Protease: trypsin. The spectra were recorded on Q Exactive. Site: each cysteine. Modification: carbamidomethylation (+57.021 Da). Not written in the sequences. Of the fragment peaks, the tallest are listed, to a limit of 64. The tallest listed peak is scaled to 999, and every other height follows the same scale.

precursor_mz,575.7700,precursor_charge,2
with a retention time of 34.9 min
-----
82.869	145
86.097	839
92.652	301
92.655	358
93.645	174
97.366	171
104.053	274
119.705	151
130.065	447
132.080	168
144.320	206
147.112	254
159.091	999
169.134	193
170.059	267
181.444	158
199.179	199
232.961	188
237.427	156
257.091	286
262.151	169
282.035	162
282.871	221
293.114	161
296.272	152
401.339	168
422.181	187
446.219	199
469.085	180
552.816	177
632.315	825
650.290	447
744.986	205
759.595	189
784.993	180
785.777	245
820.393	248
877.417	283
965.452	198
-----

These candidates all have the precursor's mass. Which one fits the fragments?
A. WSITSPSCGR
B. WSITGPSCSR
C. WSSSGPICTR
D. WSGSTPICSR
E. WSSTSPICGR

Candidate D: WSGSTPICSR. Totals of matched b and y ions: 1 for A, 3 for B, 1 for C, 5 for D and 1 for E.

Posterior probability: 0.99
Explained peaks: 262.15 y2 +SR | 422.18 y3 +C | 632.32 y5 +PI | 820.39 y7 +ST | 877.42 y8 +G | 86.10 Imm-L/I | 159.09 Imm-W